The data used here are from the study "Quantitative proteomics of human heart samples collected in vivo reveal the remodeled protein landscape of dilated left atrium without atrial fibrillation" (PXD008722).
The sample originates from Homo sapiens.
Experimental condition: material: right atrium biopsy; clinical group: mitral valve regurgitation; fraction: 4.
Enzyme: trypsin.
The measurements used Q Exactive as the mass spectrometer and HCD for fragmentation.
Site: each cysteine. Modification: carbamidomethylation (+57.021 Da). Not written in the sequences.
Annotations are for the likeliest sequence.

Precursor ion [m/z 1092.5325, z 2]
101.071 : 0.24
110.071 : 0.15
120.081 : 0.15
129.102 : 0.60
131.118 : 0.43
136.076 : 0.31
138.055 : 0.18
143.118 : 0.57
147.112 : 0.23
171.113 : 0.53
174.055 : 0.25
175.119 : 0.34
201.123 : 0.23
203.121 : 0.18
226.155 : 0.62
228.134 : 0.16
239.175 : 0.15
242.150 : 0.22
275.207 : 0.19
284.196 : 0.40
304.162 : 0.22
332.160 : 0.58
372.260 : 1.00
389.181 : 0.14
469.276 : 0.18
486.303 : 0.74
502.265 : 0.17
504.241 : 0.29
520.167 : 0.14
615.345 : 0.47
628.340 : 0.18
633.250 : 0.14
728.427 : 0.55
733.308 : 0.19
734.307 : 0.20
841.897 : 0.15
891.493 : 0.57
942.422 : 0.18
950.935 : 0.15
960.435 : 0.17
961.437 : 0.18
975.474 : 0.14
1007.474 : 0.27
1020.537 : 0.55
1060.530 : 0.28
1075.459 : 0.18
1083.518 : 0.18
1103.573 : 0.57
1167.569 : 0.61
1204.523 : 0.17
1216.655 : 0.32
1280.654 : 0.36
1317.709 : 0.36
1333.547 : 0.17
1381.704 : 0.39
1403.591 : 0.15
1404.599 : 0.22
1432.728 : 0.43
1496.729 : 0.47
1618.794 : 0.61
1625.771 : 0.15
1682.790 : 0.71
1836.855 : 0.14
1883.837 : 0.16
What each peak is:
y_1-H2O: 129.102
Imm-Y: 136.076
a_2: 143.118
y_1: 147.112
b_2: 171.113
internal PK: 226.155
y_2: 275.207
b_3: 284.196
internal IW(diox): 332.160
y_3: 372.260
internal IW(diox)G: 389.181
y_4-NH3: 469.276
y_4: 486.303
b_4: 502.265
internal W(diox)GED: 520.167
y_5: 615.345
y_6: 728.427
y_14^2+: 841.897
y_7: 891.493
y_15-NH3^2+: 942.422
y_15^2+: 950.935
y_16-CH4SO^2+: 975.474
y_16^2+: 1007.474
y_8: 1020.537
precursor-CH4SO^2+: 1060.530
precursor-H2O^2+: 1083.518
y_9-CH4SO: 1103.573
y_9: 1167.569
y_10-CH4SO: 1216.655
y_10: 1280.654
y_11-CH4SO: 1317.709
y_11: 1381.704
y_12-CH4SO: 1432.728
y_12: 1496.729
y_14-CH4SO: 1618.794
y_13: 1625.771
y_14: 1682.790
y_15-CH4SO: 1836.855
y_15-NH3: 1883.837
Call: GIIW(diox)GEDTLM(ox)EYLENPKK [0.90]
Chemical formula: C97H150N22O33S
Precursor error: +2.2 ppm
Share of listed intensity explained: 75%
Bonds covered: 16 of 17
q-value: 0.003
Protein match: Cytochrome c (CYCS, P99999)
Residues: 57-74
Stretches of unproven order: G1-I2